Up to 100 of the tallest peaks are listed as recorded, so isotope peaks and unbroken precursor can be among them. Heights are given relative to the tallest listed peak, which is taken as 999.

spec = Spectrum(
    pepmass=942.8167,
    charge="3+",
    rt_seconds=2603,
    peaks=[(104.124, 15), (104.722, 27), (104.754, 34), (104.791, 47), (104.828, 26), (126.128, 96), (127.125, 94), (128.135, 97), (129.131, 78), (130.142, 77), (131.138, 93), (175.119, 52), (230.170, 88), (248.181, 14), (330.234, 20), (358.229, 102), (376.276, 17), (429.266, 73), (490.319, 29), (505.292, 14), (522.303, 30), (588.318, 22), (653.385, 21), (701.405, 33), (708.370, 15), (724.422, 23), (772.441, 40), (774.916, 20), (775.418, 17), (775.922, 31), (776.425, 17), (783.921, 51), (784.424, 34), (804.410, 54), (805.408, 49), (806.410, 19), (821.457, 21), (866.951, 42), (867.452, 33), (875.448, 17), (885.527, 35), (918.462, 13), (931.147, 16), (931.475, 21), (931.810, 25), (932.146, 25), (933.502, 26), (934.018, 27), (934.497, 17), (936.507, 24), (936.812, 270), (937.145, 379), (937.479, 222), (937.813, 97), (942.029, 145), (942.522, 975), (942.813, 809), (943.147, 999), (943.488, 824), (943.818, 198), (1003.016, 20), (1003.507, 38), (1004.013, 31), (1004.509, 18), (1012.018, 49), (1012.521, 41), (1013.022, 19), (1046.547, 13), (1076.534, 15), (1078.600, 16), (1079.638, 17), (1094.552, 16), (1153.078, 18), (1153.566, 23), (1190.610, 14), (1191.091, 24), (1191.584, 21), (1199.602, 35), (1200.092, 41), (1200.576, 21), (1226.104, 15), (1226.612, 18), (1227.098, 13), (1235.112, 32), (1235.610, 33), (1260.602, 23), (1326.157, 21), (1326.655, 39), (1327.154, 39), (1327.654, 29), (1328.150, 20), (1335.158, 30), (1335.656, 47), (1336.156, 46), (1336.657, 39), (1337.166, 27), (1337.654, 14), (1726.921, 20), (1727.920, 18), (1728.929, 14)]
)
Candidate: unknown
Observed mass: 2825.428 Da

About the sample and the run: Sample: Rattus norvegicus. The sample: material: adenohypophysis; multiplexed conditions: negative control and GnRH (gonadorelin) treated. Digestion: trypsin. Recorded with HCD fragmentation (instrument: Q Exactive HF).